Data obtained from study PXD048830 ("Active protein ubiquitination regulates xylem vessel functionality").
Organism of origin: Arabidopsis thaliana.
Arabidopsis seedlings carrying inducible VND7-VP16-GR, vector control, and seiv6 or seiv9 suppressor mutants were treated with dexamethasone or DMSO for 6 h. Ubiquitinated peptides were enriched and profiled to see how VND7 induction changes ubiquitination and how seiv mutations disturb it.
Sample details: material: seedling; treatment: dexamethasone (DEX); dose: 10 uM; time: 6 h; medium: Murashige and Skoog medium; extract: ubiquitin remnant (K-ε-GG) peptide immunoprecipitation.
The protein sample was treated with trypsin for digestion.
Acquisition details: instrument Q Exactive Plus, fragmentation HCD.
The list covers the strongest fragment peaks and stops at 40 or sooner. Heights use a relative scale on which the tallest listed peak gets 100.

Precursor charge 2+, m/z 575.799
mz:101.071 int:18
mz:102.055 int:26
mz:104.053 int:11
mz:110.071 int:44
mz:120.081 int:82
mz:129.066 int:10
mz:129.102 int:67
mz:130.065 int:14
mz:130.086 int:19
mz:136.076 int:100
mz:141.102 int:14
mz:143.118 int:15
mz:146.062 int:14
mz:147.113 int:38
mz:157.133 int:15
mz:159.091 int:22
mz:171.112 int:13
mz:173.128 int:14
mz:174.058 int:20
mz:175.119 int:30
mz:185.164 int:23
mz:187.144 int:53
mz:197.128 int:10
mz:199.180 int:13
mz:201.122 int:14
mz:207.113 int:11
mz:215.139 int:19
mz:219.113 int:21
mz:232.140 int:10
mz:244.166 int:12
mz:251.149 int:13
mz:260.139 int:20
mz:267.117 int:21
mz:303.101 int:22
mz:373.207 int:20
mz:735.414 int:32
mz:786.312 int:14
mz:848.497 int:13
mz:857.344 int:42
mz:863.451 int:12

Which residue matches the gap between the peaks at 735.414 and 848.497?
It works out to 113.083, which fits leucine or isoleucine (L/I) (residue mass 113.084).

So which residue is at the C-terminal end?
The residue is lysine (K).

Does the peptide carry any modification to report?
Modified: yes (acetylation on the N-terminus and a diglycine remnant of ubiquitin on K6).

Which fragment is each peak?
y1 = 147.113 | y5 = 735.414 | y6 = 848.497 | b1 = 174.058 | b2 = 303.101 | y1-H2O = 129.102 | y1-NH3 = 130.086 | y2-NH3 = 201.122 | a1 = 146.062 | imm Q = 101.071 | imm E = 102.055 | imm M = 104.053 | imm F = 120.081

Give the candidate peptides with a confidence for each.
1) [Acetyl]-MEIFQK[GG]AK | 99%